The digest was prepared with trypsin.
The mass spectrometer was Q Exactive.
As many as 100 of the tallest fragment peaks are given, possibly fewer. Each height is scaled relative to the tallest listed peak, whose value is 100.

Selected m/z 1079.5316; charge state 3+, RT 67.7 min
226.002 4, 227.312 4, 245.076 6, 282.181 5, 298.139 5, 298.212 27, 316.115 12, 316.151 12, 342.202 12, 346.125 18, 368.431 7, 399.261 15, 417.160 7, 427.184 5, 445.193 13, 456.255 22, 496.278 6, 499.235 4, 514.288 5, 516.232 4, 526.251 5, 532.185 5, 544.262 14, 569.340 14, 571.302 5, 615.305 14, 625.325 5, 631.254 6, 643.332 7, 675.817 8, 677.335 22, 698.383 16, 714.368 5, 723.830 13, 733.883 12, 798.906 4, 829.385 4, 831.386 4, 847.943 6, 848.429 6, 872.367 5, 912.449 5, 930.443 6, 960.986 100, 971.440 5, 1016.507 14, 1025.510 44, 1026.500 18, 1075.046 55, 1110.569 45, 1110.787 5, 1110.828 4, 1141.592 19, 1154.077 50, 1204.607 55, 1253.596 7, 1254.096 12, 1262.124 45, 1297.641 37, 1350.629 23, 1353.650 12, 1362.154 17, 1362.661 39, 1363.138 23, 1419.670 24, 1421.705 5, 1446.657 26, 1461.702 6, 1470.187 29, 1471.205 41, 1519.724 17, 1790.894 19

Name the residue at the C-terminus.
R, that is, arginine.

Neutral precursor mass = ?
From (m/z − 1.00728) × 3 we get 3235.573 Da.

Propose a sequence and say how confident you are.
VVVTDEADTSAVEPEVELPDATRDELPPSR, 99%

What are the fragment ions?
| m/z | ion |
|---|---|
| 960.986 | y17++ |
| 1075.046 | y19++ |
| 1204.607 | y22++ |
| 1154.077 | y21++ |
| 1262.124 | y23++ |
| 1110.569 | y20++ |
| 1025.510 | y18++ |
| 1362.661 | y25++ isotope |
| 1297.641 | y24++ |
| 1470.187 | y27++ |
| 298.212 | b3+ |
| 1419.670 | y26++ |
| 677.335 | y12++ |
| 456.255 | y4+ |
| 1141.592 | y10+ |
| 346.125 | internal TDE |
| 1362.154 | y25++ |
| 1519.724 | y28++ |
| 698.383 | y6+ |
| 399.261 | b4+ |
| 569.340 | y5+ |
| 1016.507 | y18-H2O++ |
| 445.193 | internal VTDE |
| 1353.650 | y12+ |
| 733.883 | y13++ |
| 316.115 | internal DEA |
| 1254.096 | y23-NH3++ isotope |
| 342.202 | internal VEL |
| 316.151 | internal VTD |
| 1253.596 | y23-NH3++ |
| 417.160 | internal TDEA |
| 643.332 | b6+ |
| 930.443 | b9+ |
| 847.943 | y15++ |
| 1461.702 | y27-NH3++ |
| 496.278 | b5-H2O+ |
| 245.076 | internal DE |
| 571.302 | y10++ |
| 714.368 | b7+ |
| 912.449 | y16++ |
| 298.139 | internal VTD-H2O |
| 514.288 | b5+ |
| 625.325 | b6-H2O+ |
| 829.385 | b8+ |

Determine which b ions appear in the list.
b3, b4, b5, b6, b7, b8 and b9.

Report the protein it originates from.
Acyltransferase (MXAN_4028, Q1D566), residues 211 to 240.

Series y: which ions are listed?
y4, y5, y6, y10, y12, y13, y15, y16, y17, y18, y19, y20, y21, y22, y23, y24, y25, y26, y27 and y28.

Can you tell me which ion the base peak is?
m/z: 960.986 | Ion: y17++ | Description: the last 17 residues (PEVELPDATRDELPPSR), charge 2+